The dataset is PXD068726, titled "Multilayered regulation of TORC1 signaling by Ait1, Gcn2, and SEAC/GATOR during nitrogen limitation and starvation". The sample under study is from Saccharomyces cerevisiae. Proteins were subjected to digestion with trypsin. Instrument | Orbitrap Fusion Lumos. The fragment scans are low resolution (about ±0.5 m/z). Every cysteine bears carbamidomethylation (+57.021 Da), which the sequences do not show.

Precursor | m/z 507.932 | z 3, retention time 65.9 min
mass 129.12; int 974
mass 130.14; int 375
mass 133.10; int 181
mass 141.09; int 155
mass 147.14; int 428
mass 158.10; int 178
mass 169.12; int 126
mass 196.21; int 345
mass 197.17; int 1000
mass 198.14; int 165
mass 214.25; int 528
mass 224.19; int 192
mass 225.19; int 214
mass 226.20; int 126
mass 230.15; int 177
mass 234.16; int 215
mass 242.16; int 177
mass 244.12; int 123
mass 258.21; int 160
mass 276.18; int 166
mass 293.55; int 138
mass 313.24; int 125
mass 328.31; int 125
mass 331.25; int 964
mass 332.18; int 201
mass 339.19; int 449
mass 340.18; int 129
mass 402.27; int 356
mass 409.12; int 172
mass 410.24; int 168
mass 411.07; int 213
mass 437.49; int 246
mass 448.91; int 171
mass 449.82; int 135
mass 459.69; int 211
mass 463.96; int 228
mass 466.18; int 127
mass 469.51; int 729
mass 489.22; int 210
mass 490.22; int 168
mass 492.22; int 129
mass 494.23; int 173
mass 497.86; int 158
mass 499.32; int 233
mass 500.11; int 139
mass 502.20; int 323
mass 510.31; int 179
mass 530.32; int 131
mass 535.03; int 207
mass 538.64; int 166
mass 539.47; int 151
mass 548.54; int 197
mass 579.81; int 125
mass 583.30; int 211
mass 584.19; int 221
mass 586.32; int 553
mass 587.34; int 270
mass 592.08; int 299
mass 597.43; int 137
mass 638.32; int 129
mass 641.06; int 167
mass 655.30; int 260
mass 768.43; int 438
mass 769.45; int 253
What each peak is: y1-H2O (129.12) | y1 (147.14) | a2 (214.25) | b2-H2O (224.19) | b2-NH3 (225.19) | y2 (234.16) | b2 (242.16) | y3-H2O (313.24) | y7-H3PO4^2+ or a3 (328.31) | y3 (331.25) | b3-NH3 (339.19) | y4 (402.27) | y9-H3PO4^2+ (448.91) | y5 (489.22) | y9^2+ (497.86) | precursor-H2O^3+ (502.20) | b5-H2O (510.31) | y10^2+ (548.54) | y6 (586.32) | y6 M+1 (587.34) | y12^2+ (641.06)
First choice: QLNATKIS[+79.9663]PSAPSK, 99%
Formula: C62H109N18O24P
Matched intensity: 42%
Protein match: Nucleoporin NUP60 (NUP60, P39705)
Residues: 345-358
Protein's organism: Saccharomyces cerevisiae